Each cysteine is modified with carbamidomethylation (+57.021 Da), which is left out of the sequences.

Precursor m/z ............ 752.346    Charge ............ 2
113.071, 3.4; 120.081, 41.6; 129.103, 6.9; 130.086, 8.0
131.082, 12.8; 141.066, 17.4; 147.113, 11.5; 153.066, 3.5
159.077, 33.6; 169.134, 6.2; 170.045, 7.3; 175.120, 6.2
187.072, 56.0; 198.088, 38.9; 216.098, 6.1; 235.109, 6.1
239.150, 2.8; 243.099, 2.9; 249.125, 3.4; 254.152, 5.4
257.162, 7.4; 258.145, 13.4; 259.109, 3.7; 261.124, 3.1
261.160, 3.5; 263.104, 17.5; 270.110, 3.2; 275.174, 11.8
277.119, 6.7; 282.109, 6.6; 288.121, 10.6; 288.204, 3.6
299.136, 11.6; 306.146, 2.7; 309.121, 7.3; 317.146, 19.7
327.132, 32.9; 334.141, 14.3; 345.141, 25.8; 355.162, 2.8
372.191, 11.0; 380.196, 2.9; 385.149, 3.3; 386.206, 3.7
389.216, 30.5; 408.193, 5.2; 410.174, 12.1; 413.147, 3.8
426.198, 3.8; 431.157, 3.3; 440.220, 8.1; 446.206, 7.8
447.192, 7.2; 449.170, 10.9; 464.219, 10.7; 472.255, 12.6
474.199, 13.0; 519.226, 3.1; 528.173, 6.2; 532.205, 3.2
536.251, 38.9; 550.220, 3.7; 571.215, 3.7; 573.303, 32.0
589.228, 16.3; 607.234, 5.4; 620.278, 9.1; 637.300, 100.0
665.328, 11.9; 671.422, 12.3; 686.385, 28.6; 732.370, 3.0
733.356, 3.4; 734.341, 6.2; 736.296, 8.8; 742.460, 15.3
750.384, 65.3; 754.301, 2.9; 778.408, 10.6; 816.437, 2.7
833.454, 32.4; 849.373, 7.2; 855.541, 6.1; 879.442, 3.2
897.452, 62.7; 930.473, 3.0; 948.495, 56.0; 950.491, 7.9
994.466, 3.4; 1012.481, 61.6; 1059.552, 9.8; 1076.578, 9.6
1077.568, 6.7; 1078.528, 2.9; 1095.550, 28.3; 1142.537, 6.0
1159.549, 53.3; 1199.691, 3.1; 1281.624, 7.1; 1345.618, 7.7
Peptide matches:
1. GTGEFDFLTM(+15.99)NQK (almost certain)
Mods: oxidation on M10
Chemical formula: C65H98N16O23S
Calculated mass: 1502.6711 Da
Share of listed intensity explained: 77%
From protein: Stabilizer of axonemal microtubules 5 (SAXO5, Q8NA69)
Protein's organism: Homo sapiens
Assigned peaks: y5 (637.300) | y6 (750.384) | y7 (897.452) | y8 (1012.481) | int. GE (187.072) | y9 (1159.549) | imm(F) (120.081) | y4 (536.251) | b3-H2O (198.088) | b2 (159.077) | b4-H2O (327.132) | y7-CH4SO (833.454) | y5-CH4SO (573.303) | y3 (389.216) | y6-CH4SO (686.385) | y9-CH4SO (1095.550) | b4 (345.141) | a4 (317.146) | int. FD (263.104) | b2-H2O (141.066) | b6-H2O (589.228) | int. GEF (334.141) | y2-NH3 (258.145) | b5-H2O (474.199) | a2 (131.082) | y4-CH4SO (472.255) | int. FDF (410.174) | y2 (275.174) | y1 (147.113) | y3-NH3 (372.191) | int. GEFD (449.170) | int. TGE (288.121) | y5-NH3 (620.278) | b7-H2O (736.296) | y7-H2O²⁺ (440.220) | y1-NH3 (130.086) | y11 (1345.618) | y2-H2O (257.162) | b8-H2O (849.373) | y1-H2O (129.103) | int. EF (277.119) | int. FD-CO (235.109) | b3 (216.098) | b6 (607.234) | int. EF-H2O (259.109) | int. FL (261.160) | y8-H2O (994.466) | int. EF-CO (249.125) | y6-NH3 (733.356) | y7-H2O (879.442) | int. TGE-H2O (270.110) | y4-NH3 (519.226) | y6-H2O (732.370) | b7 (754.301)

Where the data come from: The specimen is from Homo sapiens. The sample was digested using trypsin. Precursor fragmentation: HCD.